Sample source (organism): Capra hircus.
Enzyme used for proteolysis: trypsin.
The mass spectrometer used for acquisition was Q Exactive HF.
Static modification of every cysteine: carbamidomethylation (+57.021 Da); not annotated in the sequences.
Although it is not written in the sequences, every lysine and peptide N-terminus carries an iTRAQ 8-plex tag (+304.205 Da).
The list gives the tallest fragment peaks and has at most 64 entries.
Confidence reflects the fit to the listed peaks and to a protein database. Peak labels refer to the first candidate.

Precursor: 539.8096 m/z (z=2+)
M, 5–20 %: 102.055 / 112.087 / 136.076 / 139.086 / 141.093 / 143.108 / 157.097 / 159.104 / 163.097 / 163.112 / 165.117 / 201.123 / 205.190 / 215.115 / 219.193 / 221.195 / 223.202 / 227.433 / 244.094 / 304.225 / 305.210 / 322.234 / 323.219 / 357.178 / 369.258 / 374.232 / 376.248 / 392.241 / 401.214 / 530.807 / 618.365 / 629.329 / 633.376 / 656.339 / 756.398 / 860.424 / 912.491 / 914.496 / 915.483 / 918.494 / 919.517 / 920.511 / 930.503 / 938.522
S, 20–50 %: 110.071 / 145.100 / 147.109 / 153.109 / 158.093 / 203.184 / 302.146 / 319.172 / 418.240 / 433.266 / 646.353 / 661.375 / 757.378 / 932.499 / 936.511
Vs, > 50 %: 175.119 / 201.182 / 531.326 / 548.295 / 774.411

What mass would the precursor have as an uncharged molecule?
From (m/z − 1.00728) × 2 we get 1077.605 Da.

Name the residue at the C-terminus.
It is arginine (R).

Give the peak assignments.
175.119 (y1), 319.172 (y3), 418.240 (y4), 531.326 (y5), 646.353 (y6), 433.266 (b1), 548.295 (b2), 661.375 (b3), 158.093 (y1-NH3), 215.115 (y2-NH3), 302.146 (y3-NH3), 401.214 (y4-NH3), 629.329 (y6-NH3), 633.376 (a3), 530.807 (p-H2O²⁺), 112.087 (R-NH3 immonium), 305.210 (cleaved tag)

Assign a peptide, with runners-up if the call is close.
QDIVSGR
Confidence in the match: highly likely, 95%